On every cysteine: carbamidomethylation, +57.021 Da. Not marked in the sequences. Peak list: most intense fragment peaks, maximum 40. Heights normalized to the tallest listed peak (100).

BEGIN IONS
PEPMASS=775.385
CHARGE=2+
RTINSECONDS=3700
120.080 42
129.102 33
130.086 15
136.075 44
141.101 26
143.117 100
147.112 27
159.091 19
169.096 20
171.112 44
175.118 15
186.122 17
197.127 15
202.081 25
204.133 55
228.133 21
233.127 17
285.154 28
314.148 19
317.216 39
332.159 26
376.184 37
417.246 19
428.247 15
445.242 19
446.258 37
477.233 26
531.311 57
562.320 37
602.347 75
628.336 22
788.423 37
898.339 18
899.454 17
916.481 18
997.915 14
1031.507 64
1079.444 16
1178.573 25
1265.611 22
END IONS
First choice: GINSFDQWGVELGK (confidence 99%)
Molecular formula: C70H104N18O22 | Monoisotopic mass: 1548.7573 Da | Matched intensity: 63% | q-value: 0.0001 | Protein: Glucose-6-phosphate isomerase (LOC116289815, A0A6P8HIW4) | Observed mass: 1548.755 Da | Peptide ends: one end was not made by the enzyme
Assignments:
- a2+, 143.117
- y6+, 602.347
- y9+, 1031.507
- y2+, 204.133
- b2+, 171.112
- immonium F, 120.080
- y3+, 317.216
- y7+, 788.423
- y4+, 446.258
- y1-H2O+, 129.102
- b3+, 285.154
- y1+, 147.112
- internal NS, 202.081
- y10+, 1178.573
- y11+, 1265.611
- internal IN, 228.133
- immonium W, 159.091
- y8+, 916.481
- y8-NH3+, 899.454
- y2-H2O+, 186.122
- y4-H2O+, 428.247
- y1-NH3+, 130.086

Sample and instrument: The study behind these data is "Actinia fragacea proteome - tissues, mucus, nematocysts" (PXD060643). Organism of origin: Actinia fragacea. Recorded for this sample: extract: SDT buffer protein extract, trypsin digest. Proteolysis was carried out with trypsin. How were the spectra acquired? On Q Exactive HF, using HCD.